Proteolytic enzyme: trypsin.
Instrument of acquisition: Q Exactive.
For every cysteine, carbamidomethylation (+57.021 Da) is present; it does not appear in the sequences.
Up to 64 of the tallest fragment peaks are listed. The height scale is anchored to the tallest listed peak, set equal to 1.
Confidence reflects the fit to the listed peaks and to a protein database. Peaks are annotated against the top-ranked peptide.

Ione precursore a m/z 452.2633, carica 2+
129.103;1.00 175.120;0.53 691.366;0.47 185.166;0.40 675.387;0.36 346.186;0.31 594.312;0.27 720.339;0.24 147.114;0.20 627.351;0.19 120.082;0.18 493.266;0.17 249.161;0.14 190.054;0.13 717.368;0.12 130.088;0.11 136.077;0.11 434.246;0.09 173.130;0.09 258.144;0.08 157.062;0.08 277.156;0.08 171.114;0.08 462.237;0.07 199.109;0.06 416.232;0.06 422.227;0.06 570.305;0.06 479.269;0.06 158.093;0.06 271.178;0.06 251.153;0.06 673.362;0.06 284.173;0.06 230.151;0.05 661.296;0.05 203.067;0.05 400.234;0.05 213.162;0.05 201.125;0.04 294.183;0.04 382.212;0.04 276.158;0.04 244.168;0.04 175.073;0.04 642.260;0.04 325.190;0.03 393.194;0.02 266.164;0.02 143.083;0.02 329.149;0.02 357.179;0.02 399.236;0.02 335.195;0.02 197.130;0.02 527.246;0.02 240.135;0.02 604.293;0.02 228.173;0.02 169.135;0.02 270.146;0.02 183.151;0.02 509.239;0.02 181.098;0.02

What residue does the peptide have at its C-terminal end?
Lysine, i.e. K.

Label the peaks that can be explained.
147.114 y1 +K; 335.195 y3 +ST; 422.227 y4 +S; 493.266 y5 +A; 594.312 y6 +T; 691.366 y7 +P; 346.186 y7^2; 213.162 b2 +VI; 129.103 y1-18; 130.088 y1-17; 230.151 y2-18; 673.362 y7-18; 185.166 a2; 270.146 PTA internal; 357.179 PTAS internal

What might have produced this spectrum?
{"VIPTASSTK": "99%"}

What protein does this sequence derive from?
Tyrosine--tRNA ligase 2, cytoplasmic (At1g28350, F4HWL4), residues 372 to 380 (not unique: other genes encoding it, 1).

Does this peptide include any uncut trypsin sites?
Zero.

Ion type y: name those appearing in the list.
y1, y3, y4, y5, y6 and y7.